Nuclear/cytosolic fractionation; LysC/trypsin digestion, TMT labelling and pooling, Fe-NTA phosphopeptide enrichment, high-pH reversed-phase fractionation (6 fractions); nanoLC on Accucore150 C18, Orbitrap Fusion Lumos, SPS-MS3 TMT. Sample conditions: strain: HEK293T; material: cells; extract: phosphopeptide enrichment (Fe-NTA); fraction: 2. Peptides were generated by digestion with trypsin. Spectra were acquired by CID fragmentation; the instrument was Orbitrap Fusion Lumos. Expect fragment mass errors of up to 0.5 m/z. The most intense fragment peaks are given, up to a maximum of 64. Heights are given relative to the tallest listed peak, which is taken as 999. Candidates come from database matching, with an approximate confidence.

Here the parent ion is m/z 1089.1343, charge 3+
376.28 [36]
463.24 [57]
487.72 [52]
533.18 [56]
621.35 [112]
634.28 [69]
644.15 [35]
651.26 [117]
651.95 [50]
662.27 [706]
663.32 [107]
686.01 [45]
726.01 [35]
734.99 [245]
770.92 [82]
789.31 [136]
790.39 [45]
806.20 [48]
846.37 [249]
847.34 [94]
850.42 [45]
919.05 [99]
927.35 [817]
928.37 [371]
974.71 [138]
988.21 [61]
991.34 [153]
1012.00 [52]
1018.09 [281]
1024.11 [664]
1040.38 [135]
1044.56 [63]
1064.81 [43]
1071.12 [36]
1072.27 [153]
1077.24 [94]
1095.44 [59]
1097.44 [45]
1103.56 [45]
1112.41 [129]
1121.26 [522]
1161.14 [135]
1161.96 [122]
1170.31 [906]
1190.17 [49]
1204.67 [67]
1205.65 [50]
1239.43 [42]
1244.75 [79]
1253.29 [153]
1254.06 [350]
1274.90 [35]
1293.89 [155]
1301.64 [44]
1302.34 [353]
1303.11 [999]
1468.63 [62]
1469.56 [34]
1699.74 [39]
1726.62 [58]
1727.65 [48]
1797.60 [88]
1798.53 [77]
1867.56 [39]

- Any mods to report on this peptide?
  Yes. What should be reported: a TMT 6/10/11-plex tag on the N-terminus, phosphorylation on S10, phosphorylation on S11, phosphorylation on S16 and a TMT 6/10/11-plex tag on K27.

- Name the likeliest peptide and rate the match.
  (+229.16)-ESSEPPAPAS(+79.97)S(+79.97)PEAAS(+79.97)PTEQGPAGTSK(+229.16) (98%)

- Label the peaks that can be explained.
  y1 = 376.28; y2 = 463.24; y8^2+ = 487.72; b3 = 533.18; y4 = 621.35; a4 = 634.28; b4-H2O = 644.15; y11^2+ = 651.26; b4 = 662.27; b4 iso1 = 663.32; y12-H3PO4^2+ = 686.01; y12^2+ = 734.99; y6 = 789.31; y6 iso1 = 790.39; y7 = 846.37; y7 iso1 = 847.34; b15-H3PO4^2+ = 850.42; y16^2+ = 919.05; b7 = 927.35; b7 iso1 = 928.37; y8 or b16-NH3^2+ = 974.71; y19-H3PO4^2+ = 1072.27; b9 = 1095.44; b19-H3PO4^2+ = 1097.44; y9 = 1103.56; y19-H2O^2+ = 1112.41; y19^2+ = 1121.26; y20-H2O^2+ or b20-H3PO4^2+ = 1161.14; y20^2+ = 1170.31; b21-H3PO4^2+ = 1190.17; y10 = 1204.67; y22^2+ = 1254.06; y23-NH3^2+ or y23-H2O^2+ = 1293.89; y11 = 1301.64; y23^2+ or b24-H3PO4^2+ = 1302.34; y12 = 1468.63; y12 iso1 = 1469.56; b15-H3PO4 = 1699.74; b14 = 1726.62; b14 iso1 = 1727.65; b15 = 1797.60; b15 iso1 = 1798.53